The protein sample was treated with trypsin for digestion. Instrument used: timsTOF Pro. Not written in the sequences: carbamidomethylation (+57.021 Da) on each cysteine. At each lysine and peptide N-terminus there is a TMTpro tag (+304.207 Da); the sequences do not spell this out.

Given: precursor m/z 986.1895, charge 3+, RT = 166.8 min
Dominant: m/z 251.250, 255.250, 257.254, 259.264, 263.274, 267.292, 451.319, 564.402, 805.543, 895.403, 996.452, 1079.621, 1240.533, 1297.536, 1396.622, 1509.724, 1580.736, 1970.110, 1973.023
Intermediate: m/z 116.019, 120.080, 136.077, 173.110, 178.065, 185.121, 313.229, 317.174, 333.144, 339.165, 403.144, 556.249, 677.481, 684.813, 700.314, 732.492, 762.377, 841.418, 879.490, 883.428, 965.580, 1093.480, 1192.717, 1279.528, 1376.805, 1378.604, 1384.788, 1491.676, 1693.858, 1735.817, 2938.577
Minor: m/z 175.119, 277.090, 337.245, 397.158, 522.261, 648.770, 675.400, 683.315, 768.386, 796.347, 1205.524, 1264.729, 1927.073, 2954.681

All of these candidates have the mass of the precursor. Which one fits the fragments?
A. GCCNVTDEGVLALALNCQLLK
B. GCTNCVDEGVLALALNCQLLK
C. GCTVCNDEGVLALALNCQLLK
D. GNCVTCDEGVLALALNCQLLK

Chosen: A (GCCNVTDEGVLALALNCQLLK).

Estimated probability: 0.99
Annotated peaks:
mz,ion
451.319,y1 +K
564.402,y2 +L
677.481,y3 +L
805.543,y4 +Q
965.580,y5 +C
1079.621,y6 +N
1192.717,y7 +L
1376.805,y9 +LA
522.261,b2 +GC
796.347,b4 +CN
895.403,b5 +V
996.452,b6 +T
1240.533,b8 +DE
1297.536,b9 +G
1396.622,b10 +V
1509.724,b11 +L
1580.736,b12 +A
1093.480,b7-H2O
1279.528,b9-H2O
1378.604,b10-H2O
1491.676,b11-H2O
403.144,internal TDEG